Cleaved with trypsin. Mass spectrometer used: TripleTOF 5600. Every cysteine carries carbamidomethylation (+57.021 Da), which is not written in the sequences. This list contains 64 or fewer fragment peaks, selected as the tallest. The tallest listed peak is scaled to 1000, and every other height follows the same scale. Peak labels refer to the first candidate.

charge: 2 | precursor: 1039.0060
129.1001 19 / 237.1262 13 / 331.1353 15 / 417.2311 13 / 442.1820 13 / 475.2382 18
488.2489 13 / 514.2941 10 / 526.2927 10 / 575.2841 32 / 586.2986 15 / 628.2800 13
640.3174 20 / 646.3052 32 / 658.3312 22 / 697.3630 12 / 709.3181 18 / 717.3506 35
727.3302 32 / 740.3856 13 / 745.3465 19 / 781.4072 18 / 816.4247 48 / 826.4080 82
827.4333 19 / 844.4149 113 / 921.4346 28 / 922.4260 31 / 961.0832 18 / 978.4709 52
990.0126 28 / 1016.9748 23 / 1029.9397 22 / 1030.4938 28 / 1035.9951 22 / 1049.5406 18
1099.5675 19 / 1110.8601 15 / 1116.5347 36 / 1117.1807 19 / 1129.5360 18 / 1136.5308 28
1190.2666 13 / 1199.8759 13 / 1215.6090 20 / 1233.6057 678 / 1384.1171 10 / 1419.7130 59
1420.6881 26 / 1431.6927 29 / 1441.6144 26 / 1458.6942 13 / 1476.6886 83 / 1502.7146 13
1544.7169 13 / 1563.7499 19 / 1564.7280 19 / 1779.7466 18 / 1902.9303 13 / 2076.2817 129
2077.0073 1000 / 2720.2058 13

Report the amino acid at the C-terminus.
Arginine, i.e. R.

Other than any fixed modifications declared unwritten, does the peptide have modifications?
None to report.

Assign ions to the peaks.
int(SGW) at 331.14, y5 at 488.25, b5 at 514.29, y6 at 575.28, b7-H2O at 640.32, b7 at 658.33, y8 at 717.35, a8 at 816.42, b8-H2O at 826.41, b8 at 844.41, y10 at 921.43, y11 at 978.47, precursor-NH3 2+ at 1030.49, y13 at 1136.53, y14-H2O at 1215.61, y14 at 1233.61, b15 at 1431.69, y16-H2O at 1458.69, y16 at 1476.69, b16 at 1502.71, y17 at 1563.75, b21 at 1902.93, precursor at 2077.01

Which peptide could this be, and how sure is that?
VVVSESGWPSAGGFAASAGNAR, high

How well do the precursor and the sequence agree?
The error is -2.4 ppm relative to the theoretical m/z of 1039.0085.

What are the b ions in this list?
b5, b7, b8, b15, b16 and b21.

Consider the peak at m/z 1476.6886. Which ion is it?
m/z: 1476.6886 | Ion: y16 | Description: the last 16 residues (GWPSAGGFAASAGNAR), charge 1+

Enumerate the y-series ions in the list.
y5, y6, y8, y10, y11, y13, y14, y16 and y17.